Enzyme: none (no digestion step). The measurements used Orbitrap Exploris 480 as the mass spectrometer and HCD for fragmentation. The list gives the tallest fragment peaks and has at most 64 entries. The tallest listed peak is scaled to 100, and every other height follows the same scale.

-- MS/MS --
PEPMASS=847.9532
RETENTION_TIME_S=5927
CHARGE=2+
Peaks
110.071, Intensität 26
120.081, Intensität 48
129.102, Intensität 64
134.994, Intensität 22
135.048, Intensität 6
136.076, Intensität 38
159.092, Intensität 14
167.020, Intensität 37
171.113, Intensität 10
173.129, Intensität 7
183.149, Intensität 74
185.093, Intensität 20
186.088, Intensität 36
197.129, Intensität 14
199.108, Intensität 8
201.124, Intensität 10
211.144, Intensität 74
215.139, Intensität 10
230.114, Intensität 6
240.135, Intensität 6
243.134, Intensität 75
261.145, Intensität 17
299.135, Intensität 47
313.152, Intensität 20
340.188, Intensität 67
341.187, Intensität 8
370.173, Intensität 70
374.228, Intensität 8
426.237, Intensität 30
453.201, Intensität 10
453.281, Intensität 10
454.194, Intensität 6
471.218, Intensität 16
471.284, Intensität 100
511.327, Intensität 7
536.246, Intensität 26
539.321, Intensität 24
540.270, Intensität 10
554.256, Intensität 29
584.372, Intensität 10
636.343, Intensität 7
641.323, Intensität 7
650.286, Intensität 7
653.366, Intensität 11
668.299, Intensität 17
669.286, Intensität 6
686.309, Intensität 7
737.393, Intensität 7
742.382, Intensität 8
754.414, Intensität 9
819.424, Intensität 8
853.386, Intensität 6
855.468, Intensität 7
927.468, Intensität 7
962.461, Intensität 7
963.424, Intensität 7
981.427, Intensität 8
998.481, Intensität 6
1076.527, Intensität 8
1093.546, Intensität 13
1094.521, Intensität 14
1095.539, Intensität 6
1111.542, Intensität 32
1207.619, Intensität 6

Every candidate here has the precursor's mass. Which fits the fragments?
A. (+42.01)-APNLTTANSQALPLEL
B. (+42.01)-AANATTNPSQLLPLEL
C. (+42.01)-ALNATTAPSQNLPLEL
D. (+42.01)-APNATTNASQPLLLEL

B. Tally of matched b and y ions: 5 for A, 10 for B, 6 for C and 2 for D.

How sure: 0.99
Peak identities: {"261.145": "y2", "374.228": "y3", "471.284": "y4", "584.372": "y5", "185.093": "b2", "299.135": "b3", "370.173": "b4", "471.218": "b5", "686.309": "b7", "1111.542": "b11", "243.134": "y2-H2O", "454.194": "b5-NH3", "554.256": "b6-H2O", "668.299": "b7-H2O", "669.286": "b7-NH3", "981.427": "b10-NH3", "1093.546": "b11-H2O", "1094.521": "b11-NH3", "313.152": "internal TNP", "340.188": "internal PLE", "426.237": "internal PSQL", "539.321": "internal PSQLL"}